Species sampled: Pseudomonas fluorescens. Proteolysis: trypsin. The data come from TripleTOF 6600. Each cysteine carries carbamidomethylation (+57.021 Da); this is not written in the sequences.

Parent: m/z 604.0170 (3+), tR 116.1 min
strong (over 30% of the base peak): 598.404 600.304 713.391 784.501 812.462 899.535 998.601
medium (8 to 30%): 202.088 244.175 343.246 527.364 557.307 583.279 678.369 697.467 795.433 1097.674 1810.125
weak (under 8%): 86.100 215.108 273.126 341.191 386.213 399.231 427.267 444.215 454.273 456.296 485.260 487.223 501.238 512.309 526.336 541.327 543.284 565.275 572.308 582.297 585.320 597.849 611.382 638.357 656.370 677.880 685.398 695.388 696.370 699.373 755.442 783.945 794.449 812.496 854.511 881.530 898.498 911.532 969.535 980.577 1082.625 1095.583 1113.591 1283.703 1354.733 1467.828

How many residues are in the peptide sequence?
18 residues.

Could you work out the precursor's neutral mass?
Evaluating 3 × (m/z − 1.00728) gives 1809.029 Da.

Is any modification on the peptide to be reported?
Modifications to report: none.

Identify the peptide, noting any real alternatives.
SNAIDVIVVDSVAALVPK [99%]

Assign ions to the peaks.
  86.100 Imm-L/I
  202.088 b(2)
  273.126 b(3)
  386.213 b(4)
  399.231 internal AIDV
  501.238 b(5)
  527.364 y(5)
  572.308 a(6)
  582.297 b(6)-H2O
  583.279 b(6)-NH3
  598.404 y(6)
  600.304 b(6)
  685.398 a(7)
  695.388 b(7)-H2O
  696.370 b(7)-NH3
  697.467 y(7)
  713.391 b(7)
  784.501 y(8)
  794.449 b(8)-H2O
  795.433 b(8)-NH3
  812.462 b(8)
  881.530 y(9)-H2O
  899.535 y(9)
  911.532 b(9)
  980.577 y(10)-H2O
  998.601 y(10)
  1095.583 b(11)-H2O
  1097.674 y(11)
  1113.591 b(11)
  1283.703 b(13)
  1354.733 b(14)
  1467.828 b(15)

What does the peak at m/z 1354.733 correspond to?
m/z 1354.733 is labelled b(14), which refers to the first 14 residues (SNAIDVIVVDSVAA), charge 1+.